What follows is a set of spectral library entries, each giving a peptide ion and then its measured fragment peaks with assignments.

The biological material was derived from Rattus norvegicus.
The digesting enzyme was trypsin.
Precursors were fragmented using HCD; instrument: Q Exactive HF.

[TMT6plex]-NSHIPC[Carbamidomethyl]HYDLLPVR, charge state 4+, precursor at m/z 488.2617
• 101.07 → 9
• 102.06 → 18
• 110.07 → 92 = Imm-H
• 112.09 → 5 = Imm-R-NH3
• 120.08 → 46
• 133.04 → 8 = Imm-C(cam)
• 136.08 → 24 = Imm-Y
• 156.08 → 13
• 158.09 → 5 = y1-NH3
• 175.12 → 33 = y1
• 183.11 → 5
• 187.07 → 10
• 197.13 → 5
• 201.12 → 6
• 218.63 → 9
• 230.17 → 47 = tag ion
• 244.16 → 6
• 248.18 → 36
• 255.15 → 5
• 262.15 → 6
• 270.66 → 14
• 284.66 → 10 = b3^2+
• 335.15 → 7
• 343.25 → 5
• 367.23 → 5
• 371.24 → 17 = y3
• 376.28 → 100
• 400.19 → 9
• 418.99 → 5
• 431.24 → 6 = b2
• 433.30 → 5
• 434.82 → 5
• 448.82 → 8
• 479.78 → 5
• 486.32 → 5
• 504.34 → 51
• 547.26 → 16
• 568.31 → 15 = b3
• 570.38 → 6
• 572.32 → 11
• 573.32 → 6
• 573.64 → 6
• 574.33 → 6
• 590.41 → 8
• 597.41 → 5 = y5
• 617.43 → 11
• 632.35 → 8
• 635.35 → 5
• 660.35 → 13
• 661.34 → 16
• 673.24 → 5 = internal PC[Carbamidomethyl]HYD
• 677.32 → 6 = b9^2+
• 681.39 → 7 = b4
• 689.37 → 14
• 690.37 → 5
• 701.37 → 6
• 712.43 → 5 = y6
• 717.37 → 22
• 776.41 → 8
• 817.47 → 5
• 818.42 → 14
• 820.46 → 8
• 846.41 → 48
• 875.50 → 5 = y7
Probability: 99%

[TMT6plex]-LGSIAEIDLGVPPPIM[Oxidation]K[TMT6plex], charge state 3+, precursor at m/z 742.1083
• 102.06 → 11 = Imm-E
• 104.05 → 5 = Imm-M
• 110.07 → 7
• 120.08 → 22
• 136.08 → 17
• 175.12 → 13
• 183.15 → 7 = internal PI-CO
• 195.11 → 6 = internal PP
• 201.09 → 5 = internal AE
• 201.12 → 5 = internal SI
• 211.14 → 5 = internal PI
• 229.12 → 12 = internal ID
• 230.17 → 22 = tag ion
• 286.14 → 6 = internal DLG
• 299.06 → 5
• 335.23 → 5 = y4-CH4SO^2+
• 367.23 → 14 = y4^2+
• 376.28 → 28 = y1
• 383.76 → 13 = y5-CH4SO^2+
• 400.74 → 11
• 415.75 → 43 = y5^2+
• 432.28 → 14 = y6-CH4SO^2+
• 433.29 → 6
• 457.28 → 10
• 459.31 → 5 = a3
• 463.31 → 6
• 463.78 → 5
• 464.28 → 100 = y6^2+
• 523.32 → 6 = y2
• 560.36 → 5
• 600.39 → 16 = b4
• 605.28 → 8
• 655.33 → 6
• 656.42 → 5
• 663.83 → 7
• 669.45 → 13 = y4-CH4SO
• 671.43 → 20 = b5
• 672.43 → 6
• 695.42 → 5
• 696.33 → 5
• 721.01 → 54
• 725.46 → 7
• 733.45 → 16 = y4
• 754.46 → 5
• 760.37 → 9
• 766.50 → 10 = y5-CH4SO
• 778.88 → 5
• 779.37 → 6
• 800.47 → 45 = b6
• 806.42 → 6
• 830.50 → 12 = y5
• 835.37 → 11
• 836.38 → 7
• 863.56 → 35 = y6-CH4SO
• 913.56 → 13 = b7
• 914.57 → 5
• 927.55 → 52 = y6
• 929.54 → 9
• 1028.58 → 41 = b8
• 1141.66 → 10 = b9
• 1198.69 → 39 = b10
• 1269.76 → 7 = a11
• 1297.76 → 22 = b11
• 1298.74 → 9
Probability: 99%